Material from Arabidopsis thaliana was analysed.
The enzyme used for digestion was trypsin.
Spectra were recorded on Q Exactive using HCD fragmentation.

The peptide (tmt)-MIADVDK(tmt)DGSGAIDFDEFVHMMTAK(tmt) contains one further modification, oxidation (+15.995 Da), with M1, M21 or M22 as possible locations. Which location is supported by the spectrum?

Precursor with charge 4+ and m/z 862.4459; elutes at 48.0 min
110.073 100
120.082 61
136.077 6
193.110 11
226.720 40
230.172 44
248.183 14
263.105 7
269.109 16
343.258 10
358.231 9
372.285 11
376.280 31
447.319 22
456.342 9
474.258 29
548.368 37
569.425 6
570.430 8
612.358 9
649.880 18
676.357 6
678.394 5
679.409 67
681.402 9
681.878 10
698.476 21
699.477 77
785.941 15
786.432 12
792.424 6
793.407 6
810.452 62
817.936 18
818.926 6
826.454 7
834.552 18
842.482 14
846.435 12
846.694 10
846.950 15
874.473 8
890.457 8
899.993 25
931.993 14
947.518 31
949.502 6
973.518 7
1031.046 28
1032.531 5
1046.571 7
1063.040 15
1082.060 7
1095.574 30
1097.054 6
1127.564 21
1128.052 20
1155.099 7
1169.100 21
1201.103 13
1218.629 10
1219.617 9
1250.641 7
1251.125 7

Modification site M1, peptide (tmt)-M(ox)IADVDK(tmt)DGSGAIDFDEFVHMMTAK(tmt). Compatible with y6++ at 474.258, y5 at 810.452 and y6 at 947.518: M1. Not compatible: M21. y4 at 679.409, y5 at 810.452 and y6 at 947.518: consistent with M1, not with M22.

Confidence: 0.99
Fragment ions: {"y1": 376.280, "y2": 447.319, "y3": 548.368, "y4": 679.409, "y5": 810.452, "y6": 947.518, "y6++": 474.258, "y7": 1046.571, "b4": 676.357, "b6": 890.457, "b8++": 681.878, "b12++": 817.936, "b13++": 874.473, "b14++": 931.993, "b16++": 1063.040, "b17++": 1127.564, "b18++": 1201.103, "b19++": 1250.641, "b4-CH4SO": 612.358, "b6-CH4SO": 826.454, "precursor-CH4SO++++": 846.435, "internal-DF": 263.105, "internal-HM": 269.109, "immonium H": 110.073, "immonium F": 120.082, "whole tag": 230.172, "precursor-CH4SO++++ isotope": 846.694, "precursor-CH4SO++++ 2nd isotope": 846.950, "b17++ isotope": 1128.052, "b19++ isotope": 1251.125}